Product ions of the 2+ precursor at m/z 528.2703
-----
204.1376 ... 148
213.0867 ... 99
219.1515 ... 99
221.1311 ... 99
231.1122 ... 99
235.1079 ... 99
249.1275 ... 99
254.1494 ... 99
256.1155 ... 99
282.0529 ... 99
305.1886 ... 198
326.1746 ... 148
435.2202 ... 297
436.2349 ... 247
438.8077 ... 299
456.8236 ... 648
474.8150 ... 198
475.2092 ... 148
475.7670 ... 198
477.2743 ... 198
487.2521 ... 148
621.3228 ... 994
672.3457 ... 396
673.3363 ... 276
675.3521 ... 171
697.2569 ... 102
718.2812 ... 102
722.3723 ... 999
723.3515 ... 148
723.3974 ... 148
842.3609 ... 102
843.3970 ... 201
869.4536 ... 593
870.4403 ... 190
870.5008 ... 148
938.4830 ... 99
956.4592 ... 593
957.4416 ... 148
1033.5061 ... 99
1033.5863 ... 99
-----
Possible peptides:
- VSFTGSTATGK	99%
Mods: none
Molecular formula: C45H74N12O17
Calculated mass: 1054.5295 Da
Share of listed intensity explained: 44%
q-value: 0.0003
Fragment matches:
m/z 204.1376: y2
m/z 235.1079: internal SF
m/z 305.1886: y3
m/z 435.2202: b4
m/z 477.2743: y5
m/z 621.3228: y7
m/z 722.3723: y8
m/z 869.4536: y9
m/z 956.4592: y10

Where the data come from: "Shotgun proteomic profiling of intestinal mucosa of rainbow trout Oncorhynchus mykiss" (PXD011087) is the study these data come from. Sample source (organism): Oncorhynchus mykiss. The sample: material: posterior intestinal mucosa; treatment: mock exposure (sterile tryptic soya broth); time: 3 days post exposure; extract: FASP tryptic digest. Proteins were proteolysed with trypsin. For these measurements the instrument was TripleTOF 5600.